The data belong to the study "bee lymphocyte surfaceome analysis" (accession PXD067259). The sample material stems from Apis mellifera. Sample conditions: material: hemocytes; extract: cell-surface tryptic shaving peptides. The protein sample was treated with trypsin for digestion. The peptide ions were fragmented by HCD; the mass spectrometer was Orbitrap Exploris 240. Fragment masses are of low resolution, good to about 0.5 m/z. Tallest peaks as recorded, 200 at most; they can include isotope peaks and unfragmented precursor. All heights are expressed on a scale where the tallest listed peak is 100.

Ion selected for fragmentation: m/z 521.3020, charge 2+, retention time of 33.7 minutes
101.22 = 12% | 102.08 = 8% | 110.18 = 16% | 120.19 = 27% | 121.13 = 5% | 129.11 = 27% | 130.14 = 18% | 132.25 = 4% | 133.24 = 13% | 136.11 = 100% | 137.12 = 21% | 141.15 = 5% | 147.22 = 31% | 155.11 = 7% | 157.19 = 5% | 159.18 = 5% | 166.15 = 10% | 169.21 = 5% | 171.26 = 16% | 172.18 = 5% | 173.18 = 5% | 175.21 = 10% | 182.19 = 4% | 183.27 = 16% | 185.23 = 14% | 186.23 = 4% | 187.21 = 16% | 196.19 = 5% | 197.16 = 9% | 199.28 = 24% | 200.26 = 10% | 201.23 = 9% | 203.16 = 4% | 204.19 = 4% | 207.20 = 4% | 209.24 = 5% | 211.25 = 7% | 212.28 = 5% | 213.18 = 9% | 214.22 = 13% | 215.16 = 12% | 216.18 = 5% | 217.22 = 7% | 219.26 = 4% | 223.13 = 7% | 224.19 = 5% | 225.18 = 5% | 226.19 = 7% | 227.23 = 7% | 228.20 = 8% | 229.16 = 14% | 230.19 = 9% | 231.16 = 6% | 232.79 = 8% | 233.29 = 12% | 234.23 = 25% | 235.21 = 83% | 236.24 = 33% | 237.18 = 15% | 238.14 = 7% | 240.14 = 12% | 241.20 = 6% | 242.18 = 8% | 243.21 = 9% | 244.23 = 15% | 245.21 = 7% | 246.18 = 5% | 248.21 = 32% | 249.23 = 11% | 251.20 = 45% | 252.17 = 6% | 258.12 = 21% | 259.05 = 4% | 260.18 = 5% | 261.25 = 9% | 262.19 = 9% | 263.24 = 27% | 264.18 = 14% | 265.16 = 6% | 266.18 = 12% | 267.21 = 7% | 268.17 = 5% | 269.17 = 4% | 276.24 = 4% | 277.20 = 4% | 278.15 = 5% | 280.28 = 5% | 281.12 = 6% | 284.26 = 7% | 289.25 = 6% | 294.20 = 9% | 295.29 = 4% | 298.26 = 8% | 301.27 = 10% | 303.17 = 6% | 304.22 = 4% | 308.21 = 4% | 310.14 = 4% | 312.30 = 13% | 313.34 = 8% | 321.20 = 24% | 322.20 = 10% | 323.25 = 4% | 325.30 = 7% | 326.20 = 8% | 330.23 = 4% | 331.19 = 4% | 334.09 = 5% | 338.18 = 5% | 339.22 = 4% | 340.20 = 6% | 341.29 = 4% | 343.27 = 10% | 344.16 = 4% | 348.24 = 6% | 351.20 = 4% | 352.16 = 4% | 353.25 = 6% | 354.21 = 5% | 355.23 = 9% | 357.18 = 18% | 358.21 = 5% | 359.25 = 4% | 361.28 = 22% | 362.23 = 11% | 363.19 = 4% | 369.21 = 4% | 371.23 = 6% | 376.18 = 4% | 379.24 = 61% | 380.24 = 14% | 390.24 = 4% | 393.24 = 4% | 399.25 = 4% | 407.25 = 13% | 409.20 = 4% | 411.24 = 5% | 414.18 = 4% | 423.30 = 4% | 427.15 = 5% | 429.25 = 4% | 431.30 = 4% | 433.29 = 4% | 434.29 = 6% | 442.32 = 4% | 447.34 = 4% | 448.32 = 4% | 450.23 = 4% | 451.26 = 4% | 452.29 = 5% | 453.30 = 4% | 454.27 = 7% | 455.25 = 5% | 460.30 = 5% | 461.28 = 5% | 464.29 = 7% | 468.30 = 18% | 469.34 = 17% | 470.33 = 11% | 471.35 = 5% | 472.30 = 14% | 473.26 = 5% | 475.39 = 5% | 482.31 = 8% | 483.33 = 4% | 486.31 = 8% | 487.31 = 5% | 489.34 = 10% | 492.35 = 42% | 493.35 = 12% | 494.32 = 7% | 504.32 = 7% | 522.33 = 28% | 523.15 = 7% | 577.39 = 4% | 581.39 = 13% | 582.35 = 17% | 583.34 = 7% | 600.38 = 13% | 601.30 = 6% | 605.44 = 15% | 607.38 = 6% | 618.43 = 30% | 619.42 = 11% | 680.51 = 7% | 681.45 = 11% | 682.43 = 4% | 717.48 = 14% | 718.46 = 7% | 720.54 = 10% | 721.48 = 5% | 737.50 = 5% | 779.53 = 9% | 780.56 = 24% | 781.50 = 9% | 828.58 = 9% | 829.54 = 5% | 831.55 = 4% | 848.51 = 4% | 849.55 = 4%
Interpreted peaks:
ion	m/z
Imm-F	120.19
y1	147.22
y2	234.23
a2	235.21
b2	263.24
y3	321.20
b3	362.23
y4	468.30
y5	581.39
y6	680.51
y7	779.53
Ranked matches:
1. YVVVLFSSK 99%
Modifications: none
Elemental formula: C51H80N10O13
Calculated mass: 1040.5906 Da
Explained intensity: 13%
Bonds covered: 7 of 8
Protein's organism: Apis mellifera